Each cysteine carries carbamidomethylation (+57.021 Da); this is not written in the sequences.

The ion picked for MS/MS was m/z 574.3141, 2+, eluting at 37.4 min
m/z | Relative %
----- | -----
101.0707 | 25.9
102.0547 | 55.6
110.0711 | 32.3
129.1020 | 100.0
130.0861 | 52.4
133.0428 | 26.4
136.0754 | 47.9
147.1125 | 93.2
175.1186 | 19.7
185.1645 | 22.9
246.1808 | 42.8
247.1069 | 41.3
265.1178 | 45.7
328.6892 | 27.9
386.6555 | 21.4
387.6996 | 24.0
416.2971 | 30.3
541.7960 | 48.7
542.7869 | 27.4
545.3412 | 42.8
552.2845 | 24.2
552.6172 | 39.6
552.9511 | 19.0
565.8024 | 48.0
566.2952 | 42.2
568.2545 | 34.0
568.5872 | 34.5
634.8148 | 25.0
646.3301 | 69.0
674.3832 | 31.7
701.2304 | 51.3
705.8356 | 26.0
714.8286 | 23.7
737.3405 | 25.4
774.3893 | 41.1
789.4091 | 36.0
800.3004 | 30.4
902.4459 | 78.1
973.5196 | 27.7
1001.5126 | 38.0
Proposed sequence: IRNFDQQVK
Conf.: secure
Monoisotopic mass: 1146.6146 Da
Explained intensity: 41%
Bond coverage: 4 of 8
Residues the ladder does not order: I1-D5
Ion assignments:
* 101.0707 = imm. Q
* 129.1020 = y1-H2O
* 130.0861 = y1-NH3
* 147.1125 = y1
* 246.1808 = y2
* 387.6996 = b6(2+)
* 565.8024 = parent-NH3(2+)
* 646.3301 = b5
* 774.3893 = b6
* 902.4459 = b7
* 973.5196 = a8
* 1001.5126 = b8
Looks chimeric with: EYCHEVNDEELRK (3+, m/z 574.26): y3 416.2971, y4 545.3412, y5 674.3832, y6 789.4091

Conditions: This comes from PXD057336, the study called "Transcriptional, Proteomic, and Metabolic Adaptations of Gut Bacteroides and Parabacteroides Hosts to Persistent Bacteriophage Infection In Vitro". Protease used: trypsin. Acquisition: HCD on Orbitrap Exploris 480.